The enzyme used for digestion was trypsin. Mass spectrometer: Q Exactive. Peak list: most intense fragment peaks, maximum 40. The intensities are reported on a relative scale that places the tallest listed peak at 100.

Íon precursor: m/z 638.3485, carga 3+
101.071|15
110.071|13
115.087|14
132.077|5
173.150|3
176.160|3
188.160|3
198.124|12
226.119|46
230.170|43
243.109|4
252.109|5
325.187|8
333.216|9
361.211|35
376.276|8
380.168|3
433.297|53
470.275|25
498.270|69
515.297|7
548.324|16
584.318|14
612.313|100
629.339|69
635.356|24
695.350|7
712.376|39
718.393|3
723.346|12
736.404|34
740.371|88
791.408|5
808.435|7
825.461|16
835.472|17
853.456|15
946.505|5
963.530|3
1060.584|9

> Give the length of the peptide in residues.
Residues: 13.

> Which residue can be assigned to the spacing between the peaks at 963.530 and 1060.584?
The gap equals 97.054 and corresponds to proline (P), which has a residue mass of 97.053.

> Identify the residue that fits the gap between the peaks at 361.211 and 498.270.
The spacing comes out at 137.059. That corresponds to histidine (H), residue mass 137.059.

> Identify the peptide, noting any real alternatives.
1. [+229.1629]-MHNQIPQVTSDGK[+229.1629] (99%)

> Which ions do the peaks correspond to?
imm Q = 101.07 | imm H = 110.07 | int PQ-CO = 198.12 | int PQ = 226.12 | whole tag = 230.17 | int NQ = 243.11 | int HN = 252.11 | int PQV = 325.19 | a1 = 333.22 | b1 = 361.21 | y1 = 376.28 | int HNQ = 380.17 | y2 = 433.30 | a2 = 470.28 | b2 = 498.27 | y3 = 548.32 | a3 = 584.32 | b3 = 612.31 | y4 = 635.36 | a4 = 712.38 | y5-H2O = 718.39 | b4-NH3 = 723.35 | y5 = 736.40 | b4 = 740.37 | a5 = 825.46 | y6 = 835.47 | b5 = 853.46 | y7-NH3 = 946.51 | y7 = 963.53 | y8 = 1060.58

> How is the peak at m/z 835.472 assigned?
The signal at m/z 835.472 corresponds to y6, namely the last 6 residues (VTSDGK), charge 1+.

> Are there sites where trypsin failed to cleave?
There are none.